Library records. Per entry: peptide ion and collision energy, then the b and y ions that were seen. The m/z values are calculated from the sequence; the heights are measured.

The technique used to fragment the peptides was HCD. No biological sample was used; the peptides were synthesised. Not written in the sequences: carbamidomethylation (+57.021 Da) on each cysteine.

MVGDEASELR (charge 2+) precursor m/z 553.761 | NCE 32
175.119; 6 [y1]
231.116; 25 [b2]
288.138; 3 [b3]
288.203; 10 [y2]
403.165; 2 [b4]
410.196; 1 [y7²⁺]
417.246; 2 [y3]
438.707; 1 [y8²⁺]
488.241; 2 [y9²⁺]
504.278; 9 [y4]
532.207; 1 [b5]
575.315; 15 [y5]
603.244; 1 [b6]
704.357; 18 [y6]
819.384; 7 [y7]
876.406; 100 [y8]
975.474; 13 [y9]

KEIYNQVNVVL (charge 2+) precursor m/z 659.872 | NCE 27
132.102; 6 [y1]
231.170; 37 [y2]
258.145; 2 [b2]
330.239; 1 [y3]
371.229; 8 [b3]
388.701; 9 [b6²⁺]
438.235; 10 [b7²⁺]
444.282; 1 [y4]
495.256; 47 [b8²⁺]
534.292; 8 [b4]
544.790; 67 [b9²⁺]
594.325; 3 [b10²⁺]
648.335; 4 [b5]
776.394; 16 [b6]
875.462; 20 [b7]
989.505; 57 [b8]
1061.599; 1 [y9]
1088.573; 100 [b9]
1187.642; 8 [b10]

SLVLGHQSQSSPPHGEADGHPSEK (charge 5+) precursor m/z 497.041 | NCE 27
147.113; 7 [y1]
201.123; 100 [b2]
230.624; 8 [y4²⁺]
276.155; 2 [y2]
299.153; 2 [y5²⁺]
300.192; 23 [b3]
327.664; 39 [y6²⁺]
363.187; 3 [y3]
388.507; 3 [y11³⁺]
420.696; 3 [y8²⁺]
420.858; 2 [y12³⁺]
453.209; 54 [y13³⁺]
460.240; 59 [y4]
482.220; 5 [y14³⁺]
511.231; 5 [y15³⁺]
513.728; 17 [y10²⁺]
553.917; 2 [y16³⁺]
582.257; 16 [y11²⁺]
582.927; 2 [y17³⁺]
625.614; 4 [y18³⁺]
630.784; 29 [y12²⁺]
654.321; 7 [y6]
671.300; 13 [y19³⁺]
679.310; 85 [y13²⁺]
690.307; 60 [y20³⁺]
707.003; 3 [b21³⁺]
722.826; 15 [y14²⁺]
728.002; 58 [y21³⁺]
761.025; 2 [y22³⁺]
766.342; 30 [y15²⁺]
830.372; 2 [y16²⁺]
840.385; 3 [y8]
873.888; 8 [y17²⁺]
937.917; 4 [y18²⁺]
969.427; 1 [y9]
1026.449; 7 [y10]
1163.508; 2 [y11]
1260.560; 1 [y12]

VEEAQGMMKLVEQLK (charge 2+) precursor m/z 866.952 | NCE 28
147.113; 36 [y1]
229.118; 62 [b2]
260.197; 43 [y2]
358.161; 53 [b3]
388.255; 34 [y3]
429.198; 24 [b4]
517.298; 46 [y4]
557.257; 23 [b5]
559.273; 6 [b10²⁺]
588.828; 7 [y10²⁺]
608.807; 6 [b11²⁺]
614.278; 8 [b6]
616.366; 29 [y5]
652.857; 25 [y11²⁺]
673.328; 15 [b12²⁺]
688.375; 74 [y12²⁺]
729.451; 37 [y6]
737.357; 8 [b13²⁺]
745.319; 9 [b7]
752.897; 100 [y13²⁺]
793.899; 8 [b14²⁺]
817.418; 44 [y14²⁺]
857.545; 26 [y7]
876.359; 9 [b8]
988.586; 46 [y8]
1117.538; 24 [b10]
1119.626; 27 [y9]
1176.648; 91 [y10]
1216.606; 27 [b11]
1304.707; 28 [y11]
1345.649; 20 [b12]
1375.744; 16 [y12]
1586.792; 9 [b14]

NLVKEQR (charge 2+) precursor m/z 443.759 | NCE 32
175.119; 11 [y1]
228.134; 39 [b2]
280.661; 10 [y4²⁺]
303.178; 35 [y2]
327.203; 14 [b3]
330.195; 18 [y5²⁺]
386.737; 16 [y6²⁺]
432.220; 26 [y3]
560.315; 79 [y4]
584.340; 3 [b5]
659.383; 100 [y5]
772.468; 4 [y6]

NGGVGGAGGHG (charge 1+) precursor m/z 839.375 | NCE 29
213.098; 48 [y2]
327.141; 39 [y4]
455.200; 45 [y6]
512.221; 100 [y7]
611.290; 33 [y8]
668.311; 40 [y9]
764.343; 67 [b10]

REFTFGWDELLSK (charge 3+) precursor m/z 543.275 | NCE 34
147.113; 24 [y1]
217.113; 3 [b3²⁺]
234.145; 48 [y2]
267.637; 2 [b4²⁺]
286.151; 9 [b2]
347.229; 30 [y3]
352.695; 1 [y6²⁺]
369.682; 2 [b6²⁺]
433.219; 20 [b3]
445.735; 4 [y7²⁺]
460.313; 20 [y4]
462.722; 3 [b7²⁺]
474.245; 1 [y8²⁺]
520.235; 1 [b8²⁺]
534.267; 100 [b4]
589.356; 28 [y5]
681.336; 35 [b5]
704.383; 93 [y6]
738.357; 87 [b6]
890.462; 18 [y7]
924.436; 4 [b7]
947.483; 31 [y8]
1039.463; 4 [b8]
1094.552; 2 [y9]
1168.506; 5 [b9]
1281.590; 2 [b10]

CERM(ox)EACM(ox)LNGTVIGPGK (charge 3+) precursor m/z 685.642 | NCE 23
147.113; 5 [y1]
204.134; 5 [y2]
301.187; 30 [y3]
358.208; 56 [y4]
397.152; 8 [b6²⁺]
471.293; 30 [y5]
477.167; 31 [b7²⁺]
550.685; 100 [b8²⁺]
551.800; 7 [y11²⁺]
570.361; 7 [y6]
593.217; 33 [b4]
607.227; 48 [b9²⁺]
631.815; 14 [y12²⁺]
671.409; 8 [y7]
692.759; 7 [b11²⁺]
728.430; 60 [y8]
743.283; 9 [b12²⁺]
792.817; 17 [b13²⁺]
793.297; 25 [b6]
842.473; 83 [y9]
849.359; 24 [b14²⁺]
955.557; 21 [y10]
1100.363; 15 [b8]
1102.593; 7 [y11]

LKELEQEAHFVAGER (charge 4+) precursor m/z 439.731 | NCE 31
175.119; 29 [y1]
216.614; 3 [y4²⁺]
242.186; 15 [b2]
304.162; 5 [y2]
307.181; 5 [b5²⁺]
361.183; 50 [y3]
371.229; 22 [b3]
408.212; 47 [y7²⁺]
409.212; 5 [b10³⁺]
432.220; 100 [y4]
443.730; 23 [y8²⁺]
484.313; 9 [b4]
508.251; 26 [y9²⁺]
531.289; 85 [y5]
539.780; 11 [b9²⁺]
548.278; 25 [y14³⁺]
572.281; 11 [y10²⁺]
636.802; 6 [y11²⁺]
678.357; 89 [y6]
693.344; 10 [y12²⁺]
757.865; 8 [y13²⁺]
815.416; 15 [y7]
886.453; 10 [y8]
941.494; 4 [b8]
1015.496; 2 [y9]

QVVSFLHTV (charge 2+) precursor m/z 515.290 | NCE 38
110.071; 100 [Imm-H]
118.086; 15 [y1]
219.134; 10 [y2]
228.134; 13 [b2]
352.192; 6 [y6²⁺]
356.193; 37 [y3]
451.261; 17 [y8²⁺]
469.277; 5 [y4]
616.345; 6 [y5]
703.377; 17 [y6]
802.446; 6 [y7]

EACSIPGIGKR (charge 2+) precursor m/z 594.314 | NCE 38
175.119; 16 [y1]
201.087; 5 [b2]
303.214; 1 [y2]
314.200; 6 [y6²⁺]
360.235; 5 [y3]
361.118; 4 [b3]
448.150; 1 [b4]
530.341; 5 [y5]
627.394; 100 [y6]
740.478; 7 [y7]
827.510; 17 [y8]
987.540; 7 [y9]

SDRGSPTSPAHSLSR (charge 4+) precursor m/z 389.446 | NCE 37
175.119; 21 [y1]
203.066; 4 [b2]
252.114; 2 [b5²⁺]
256.477; 1 [y7³⁺]
262.151; 16 [y2]
300.167; 48 [y5²⁺]
300.640; 4 [b6²⁺]
335.685; 12 [y6²⁺]
351.164; 1 [b7²⁺]
359.167; 15 [b3]
375.235; 17 [y3]
384.212; 33 [y7²⁺]
416.189; 16 [b4]
427.728; 13 [y8²⁺]
462.267; 100 [y4]
478.251; 1 [y9²⁺]
503.221; 70 [b5]
599.326; 54 [y5]
670.363; 43 [y6]
701.321; 3 [b7]
767.416; 23 [y7]
854.448; 6 [y8]
955.496; 3 [y9]

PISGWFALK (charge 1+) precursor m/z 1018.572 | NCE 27
298.176; 10 [b3]
331.234; 6 [y3]
355.198; 7 [b4]
478.302; 47 [y4]
541.277; 24 [b5]
664.382; 12 [y5]
688.345; 48 [b6]
721.403; 19 [y6]
759.382; 100 [b7]
808.435; 53 [y7]
872.466; 85 [b8]
921.519; 9 [y8]

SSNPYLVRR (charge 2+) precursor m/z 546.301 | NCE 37
175.071; 25 [b2]
175.119; 100 [y1]
289.114; 10 [b3]
331.220; 4 [y2]
386.167; 6 [b4]
402.248; 86 [y6²⁺]
430.288; 8 [y3]
459.269; 27 [y7²⁺]
502.785; 19 [y8²⁺]
543.373; 14 [y4]
549.230; 4 [b5]
662.314; 3 [b6]
706.436; 18 [y5]
803.489; 35 [y6]
917.484; 11 [b8]